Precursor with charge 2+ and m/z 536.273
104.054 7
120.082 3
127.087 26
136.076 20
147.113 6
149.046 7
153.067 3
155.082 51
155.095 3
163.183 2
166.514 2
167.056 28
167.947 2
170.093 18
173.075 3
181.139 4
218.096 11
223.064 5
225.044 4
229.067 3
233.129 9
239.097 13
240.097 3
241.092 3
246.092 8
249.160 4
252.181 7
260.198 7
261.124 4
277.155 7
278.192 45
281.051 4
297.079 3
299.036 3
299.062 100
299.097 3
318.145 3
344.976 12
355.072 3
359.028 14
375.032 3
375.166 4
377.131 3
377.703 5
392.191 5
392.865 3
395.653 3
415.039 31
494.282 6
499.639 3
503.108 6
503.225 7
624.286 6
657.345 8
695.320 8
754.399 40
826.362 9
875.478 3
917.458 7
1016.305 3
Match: GPYPYNQPK(+8)
How sure: confident
Formula: C44[13C]6H70N10[15N]2O14
Theoretical neutral mass: 1070.5276 Da
Backbone bonds with an ion: 5 of 8
Taxon: Homo sapiens
Precursor neutral mass: 1070.531 Da
Ions assigned: 127.087 [a2], 136.076 [imm(Y)], 155.082 [b2], 252.181 [y2], 318.145 [b3], 375.166 [internal PYN], 377.703 [y6++], 494.282 [y4], 503.225 [internal PYNQ], 657.345 [y5], 754.399 [y6], 917.458 [y7]

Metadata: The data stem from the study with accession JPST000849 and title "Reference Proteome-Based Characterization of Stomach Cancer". Taxonomy: Homo sapiens. Recorded for this sample: strain: MKN-74; material: cells; health: stomach cancer; fraction: fraction 7. The sample was digested using trypsin. Data were collected with HCD fragmentation on Q Exactive.